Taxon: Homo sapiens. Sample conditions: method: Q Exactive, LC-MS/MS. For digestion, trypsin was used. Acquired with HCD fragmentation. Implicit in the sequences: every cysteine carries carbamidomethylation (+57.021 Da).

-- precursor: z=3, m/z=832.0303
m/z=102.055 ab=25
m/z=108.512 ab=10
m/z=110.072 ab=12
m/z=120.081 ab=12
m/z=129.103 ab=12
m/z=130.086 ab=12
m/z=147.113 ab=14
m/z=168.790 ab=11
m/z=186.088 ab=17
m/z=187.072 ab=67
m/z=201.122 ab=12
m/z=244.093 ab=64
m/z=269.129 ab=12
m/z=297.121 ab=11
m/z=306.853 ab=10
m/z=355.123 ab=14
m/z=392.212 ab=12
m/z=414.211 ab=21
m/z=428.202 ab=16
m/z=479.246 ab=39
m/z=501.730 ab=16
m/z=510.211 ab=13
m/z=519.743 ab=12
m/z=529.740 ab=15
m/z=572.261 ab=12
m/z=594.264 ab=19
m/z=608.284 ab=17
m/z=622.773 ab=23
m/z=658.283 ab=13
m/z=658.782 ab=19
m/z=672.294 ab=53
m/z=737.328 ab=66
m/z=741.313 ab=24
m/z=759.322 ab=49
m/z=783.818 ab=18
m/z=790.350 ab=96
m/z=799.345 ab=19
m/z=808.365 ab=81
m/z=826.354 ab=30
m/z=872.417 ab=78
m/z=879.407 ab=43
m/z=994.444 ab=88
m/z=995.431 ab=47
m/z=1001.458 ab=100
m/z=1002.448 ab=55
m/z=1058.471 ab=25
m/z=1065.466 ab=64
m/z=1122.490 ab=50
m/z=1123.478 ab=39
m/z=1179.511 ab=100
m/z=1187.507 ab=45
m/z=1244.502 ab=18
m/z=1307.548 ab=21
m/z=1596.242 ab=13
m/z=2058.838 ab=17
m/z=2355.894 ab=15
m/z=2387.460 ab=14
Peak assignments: 147.113 = y_1 +K, 392.212 = y_4 +SGT, 479.246 = y_5 +S, 608.284 = y_6 +E, 737.328 = y_7 +E, 808.365 = y_8 +A, 879.407 = y_9 +A, 994.444 = y_10 +D, 1065.466 = y_11 +A, 1122.490 = y_12 +G, 1179.511 = y_13 +G, 1307.548 = y_15 +GA, 414.211 = b_4, 672.294 = b_6 +EE, 759.322 = b_7 +S, 872.417 = b_8 +L, 1001.458 = b_9 +E, 1058.471 = b_10 +G, 529.740 = b_10++, 1187.507 = b_11 +E, 594.264 = b_11++, 622.773 = b_12++ +G, 658.283 = b_13++ +A, 129.103 = y_1-H2O, 130.086 = y_1-NH3, 790.350 = y_8-H2O, 741.313 = b_7-H2O, 428.202 = b_8-NH3++, 799.345 = b_17-H2O++, 826.354 = precursor-NH3+++, 186.088 = int(GAG), 187.072 = int(AD), 201.122 = int(SL), 244.093 = int(GEG), 102.055 = imm E, 658.782 = b_13++ M+1
Candidate: RAADEESLEGEGAGGADAAEESSGTK (secure)
PTMs: none
Elemental formula: C97H156N30O47
Calculated mass: 2493.0739 Da
Species: Homo sapiens